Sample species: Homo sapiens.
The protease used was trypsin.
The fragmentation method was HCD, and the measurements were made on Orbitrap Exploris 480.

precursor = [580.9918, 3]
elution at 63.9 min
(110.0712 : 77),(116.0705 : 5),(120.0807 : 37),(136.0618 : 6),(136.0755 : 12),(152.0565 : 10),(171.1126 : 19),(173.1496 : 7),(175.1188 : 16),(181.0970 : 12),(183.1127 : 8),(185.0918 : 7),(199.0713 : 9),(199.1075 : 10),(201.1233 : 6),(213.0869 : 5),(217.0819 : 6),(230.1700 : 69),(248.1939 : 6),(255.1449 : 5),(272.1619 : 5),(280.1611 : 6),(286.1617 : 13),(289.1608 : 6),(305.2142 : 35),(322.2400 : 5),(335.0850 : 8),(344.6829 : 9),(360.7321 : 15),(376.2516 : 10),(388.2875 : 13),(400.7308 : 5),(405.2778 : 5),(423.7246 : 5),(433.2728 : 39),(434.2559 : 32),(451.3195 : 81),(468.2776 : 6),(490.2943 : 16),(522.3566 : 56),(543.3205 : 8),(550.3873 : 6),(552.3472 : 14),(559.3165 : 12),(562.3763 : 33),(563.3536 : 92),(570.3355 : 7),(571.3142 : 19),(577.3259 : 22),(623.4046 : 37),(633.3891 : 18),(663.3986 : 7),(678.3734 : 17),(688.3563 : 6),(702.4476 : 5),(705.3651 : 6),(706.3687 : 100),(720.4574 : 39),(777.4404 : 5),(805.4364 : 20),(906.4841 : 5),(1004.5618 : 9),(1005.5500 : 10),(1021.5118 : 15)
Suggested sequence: (tmtpro)-QGSEVTDPTAK(tmtpro) - very strong, 99%
Modified residues: a TMTpro tag on the N-terminus and a TMTpro tag on K11; Explained intensity: 44%; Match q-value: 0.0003; Source protein: Xin actin-binding repeat-containing protein 1 (XIRP1, Q702N8); Protein positions: 610-620; Species: Homo sapiens; Neutral mass: 1739.954 Da; Residues the ladder does not order: none
Fragment assignments: 305.21 [tag ion], 360.73 [y4++], 405.28 [a1], 433.27 [b1], 451.32 [y1], 490.29 [b2], 522.36 [y2], 559.32 [b3-H2O], 577.33 [b3], 623.40 [y3], 678.37 [a4], 688.36 [b4-H2O], 702.45 [y4-H2O], 706.37 [b4], 720.46 [y4], 777.44 [a5], 805.44 [b5], 906.48 [b6], 1021.51 [b7]